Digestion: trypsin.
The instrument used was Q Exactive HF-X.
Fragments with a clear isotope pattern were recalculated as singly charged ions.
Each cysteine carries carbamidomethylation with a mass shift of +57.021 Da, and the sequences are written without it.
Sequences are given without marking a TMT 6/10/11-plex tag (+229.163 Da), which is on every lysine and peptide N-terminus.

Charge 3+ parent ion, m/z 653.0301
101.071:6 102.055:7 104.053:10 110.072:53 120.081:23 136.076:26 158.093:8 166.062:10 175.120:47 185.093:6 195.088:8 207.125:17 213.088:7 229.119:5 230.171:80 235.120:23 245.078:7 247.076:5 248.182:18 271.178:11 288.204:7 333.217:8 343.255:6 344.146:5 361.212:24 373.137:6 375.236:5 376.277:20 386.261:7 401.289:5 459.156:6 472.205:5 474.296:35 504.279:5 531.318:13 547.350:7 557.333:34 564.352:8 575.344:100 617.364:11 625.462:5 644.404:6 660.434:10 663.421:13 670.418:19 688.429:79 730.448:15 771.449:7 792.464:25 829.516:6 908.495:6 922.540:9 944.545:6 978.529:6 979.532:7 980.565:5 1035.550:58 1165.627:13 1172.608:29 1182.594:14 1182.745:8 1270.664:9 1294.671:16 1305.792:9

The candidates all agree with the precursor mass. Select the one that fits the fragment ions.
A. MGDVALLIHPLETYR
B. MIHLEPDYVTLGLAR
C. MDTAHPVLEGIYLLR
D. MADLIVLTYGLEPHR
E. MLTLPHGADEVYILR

Candidate E.

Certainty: firm, 99%
Annotation: {"102.06": "Imm-E", "104.05": "Imm-M", "110.07": "Imm-H", "136.08": "Imm-Y", "158.09": "y1-NH3", "175.12": "y1", "195.09": "internal HG", "207.13": "internal PH-CO", "229.12": "internal EV", "230.17": "cleaved tag", "235.12": "internal PH", "245.08": "internal DE", "271.18": "y2-NH3", "288.20": "y2", "333.22": "a1", "344.15": "internal DEV", "361.21": "b1", "373.14": "internal GADE", "401.29": "y3", "474.30": "b2", "547.35": "a3", "557.33": "b3-H2O", "564.35": "y4", "575.34": "b3", "660.43": "a4", "663.42": "y5", "670.42": "b4-H2O", "688.43": "b4", "792.46": "y6", "922.54": "b6", "978.53": "y8", "979.53": "y8 isotope", "1035.55": "y9", "1165.63": "b9", "1172.61": "y10", "1294.67": "b10"}